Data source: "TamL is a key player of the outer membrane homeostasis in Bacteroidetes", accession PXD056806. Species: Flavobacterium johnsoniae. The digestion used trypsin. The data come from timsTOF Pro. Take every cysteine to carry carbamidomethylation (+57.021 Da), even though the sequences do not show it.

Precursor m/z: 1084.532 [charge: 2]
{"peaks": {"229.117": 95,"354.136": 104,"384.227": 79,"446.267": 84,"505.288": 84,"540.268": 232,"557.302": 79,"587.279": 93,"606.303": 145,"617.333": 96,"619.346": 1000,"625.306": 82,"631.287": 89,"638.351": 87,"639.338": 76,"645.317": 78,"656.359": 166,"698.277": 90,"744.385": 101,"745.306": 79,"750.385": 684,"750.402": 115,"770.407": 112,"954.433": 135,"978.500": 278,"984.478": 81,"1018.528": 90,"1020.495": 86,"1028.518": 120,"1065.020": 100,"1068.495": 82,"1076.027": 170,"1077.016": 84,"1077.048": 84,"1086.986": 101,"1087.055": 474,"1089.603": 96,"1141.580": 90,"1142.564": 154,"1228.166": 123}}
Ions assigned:
internal-LD 229.12
b5-NH3 540.27
b5 557.30
y5 619.35
b6-H2O 638.35
b6-NH3 639.34
b6 656.36
y6 750.39
b7 770.41
y8 978.50
y16²⁺ 984.48
precursor-NH3²⁺ 1076.03
y9 1141.58
Candidates: {"VTLDQVNEQYEVMPEVFK": "90%"}
PTMs: none; Elemental formula: C97H150N22O32S; Matched intensity: 51%; Bond coverage: 8 of 17; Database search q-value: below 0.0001; Protein: HEAT repeat domain-containing protein (Fjoh_2446, A5FH44); Position in protein: 151-168; Observed mass: 2167.049 Da